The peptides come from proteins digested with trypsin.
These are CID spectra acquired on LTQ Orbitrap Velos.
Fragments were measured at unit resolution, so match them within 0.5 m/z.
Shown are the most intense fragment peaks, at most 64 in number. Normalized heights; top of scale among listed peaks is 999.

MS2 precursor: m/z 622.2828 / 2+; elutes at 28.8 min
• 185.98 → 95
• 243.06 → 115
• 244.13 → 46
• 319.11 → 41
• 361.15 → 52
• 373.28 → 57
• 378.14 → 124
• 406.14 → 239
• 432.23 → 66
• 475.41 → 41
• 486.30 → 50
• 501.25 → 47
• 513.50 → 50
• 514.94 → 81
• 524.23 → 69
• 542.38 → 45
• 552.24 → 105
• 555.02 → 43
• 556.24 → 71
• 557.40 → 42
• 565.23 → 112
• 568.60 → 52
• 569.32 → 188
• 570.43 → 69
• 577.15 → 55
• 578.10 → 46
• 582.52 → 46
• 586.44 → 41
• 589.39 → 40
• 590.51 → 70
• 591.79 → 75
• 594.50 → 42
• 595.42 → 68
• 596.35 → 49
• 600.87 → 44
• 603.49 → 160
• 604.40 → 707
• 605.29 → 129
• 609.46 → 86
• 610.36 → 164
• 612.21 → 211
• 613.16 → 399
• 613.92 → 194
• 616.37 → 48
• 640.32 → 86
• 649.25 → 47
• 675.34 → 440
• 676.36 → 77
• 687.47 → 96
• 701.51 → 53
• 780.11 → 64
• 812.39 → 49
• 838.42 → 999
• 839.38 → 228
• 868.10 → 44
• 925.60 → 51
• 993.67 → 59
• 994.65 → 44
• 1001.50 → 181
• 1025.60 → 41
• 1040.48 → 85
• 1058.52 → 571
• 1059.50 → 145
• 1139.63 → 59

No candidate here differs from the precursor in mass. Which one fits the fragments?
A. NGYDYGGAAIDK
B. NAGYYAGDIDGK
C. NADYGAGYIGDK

B, peptide NAGYYAGDIDGK. Number of matched b and y ions: 2 for A, 17 for B and 11 for C.

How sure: very high, 99%
Fragment ions: b2 185.98, b3 243.06, y3 319.11, a4 378.14, b4 406.14, y4 432.23, y9++ 501.25, b5-NH3 552.24, y11++ 565.23, b5 569.32, b5 iso1 570.43, y6 604.40, y6 iso1 605.29, parent-H2O++ 613.16, b6 640.32, y7 675.34, y7 iso1 676.36, b8 812.39, y8 838.42, y8 iso1 839.38, y9 1001.50, b10 1040.48, y10 1058.52, y10 iso1 1059.50